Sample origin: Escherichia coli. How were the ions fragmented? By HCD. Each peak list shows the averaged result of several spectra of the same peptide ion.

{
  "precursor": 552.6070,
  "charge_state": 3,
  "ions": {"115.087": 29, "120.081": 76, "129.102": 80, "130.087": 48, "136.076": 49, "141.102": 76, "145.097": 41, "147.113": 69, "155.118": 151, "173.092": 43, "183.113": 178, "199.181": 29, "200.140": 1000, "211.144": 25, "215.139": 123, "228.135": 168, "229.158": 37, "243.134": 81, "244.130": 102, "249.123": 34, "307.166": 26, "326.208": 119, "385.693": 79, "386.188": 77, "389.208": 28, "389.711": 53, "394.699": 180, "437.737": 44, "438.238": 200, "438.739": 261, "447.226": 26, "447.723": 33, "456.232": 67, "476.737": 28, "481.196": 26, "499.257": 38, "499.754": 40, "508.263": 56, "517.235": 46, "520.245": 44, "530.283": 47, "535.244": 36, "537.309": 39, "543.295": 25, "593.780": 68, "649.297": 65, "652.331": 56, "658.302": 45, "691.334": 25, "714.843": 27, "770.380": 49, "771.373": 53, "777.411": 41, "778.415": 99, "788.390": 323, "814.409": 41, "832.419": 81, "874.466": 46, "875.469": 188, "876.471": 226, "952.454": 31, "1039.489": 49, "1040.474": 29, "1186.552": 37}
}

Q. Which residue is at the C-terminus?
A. K (lysine).

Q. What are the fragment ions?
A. y1 +K at 147.113 | y4 +YNL at 537.309 | y5 +D at 652.331 | y7 +YH at 952.454 | y8 +S at 1039.489 | y8²⁺ at 520.245 | y9 +F at 1186.552 | y9²⁺ at 593.780 | y10²⁺ +E at 658.302 | y11²⁺ +I at 714.843 | b2 +NL at 228.135 | y1-H2O at 129.102 | y1-NH3 at 130.087 | y10-H2O²⁺ at 649.297 | a2 at 200.140 | immonium F at 120.081 | immonium Y at 136.076

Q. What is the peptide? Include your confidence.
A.
1. NLIEFSYHDYNLK | 99%

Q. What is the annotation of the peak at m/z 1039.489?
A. Ion: y8. m/z: 1039.489. Corresponds to the last 8 residues (SYHDYNLK), charge 1+.

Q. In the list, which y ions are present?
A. y1, y4, y5, y7, y8, y9, y10 and y11.

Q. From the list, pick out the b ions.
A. b2.

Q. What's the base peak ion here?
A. m/z 200.140 is due to a2, that is, the first 2 residues (NL), charge 1+, minus CO.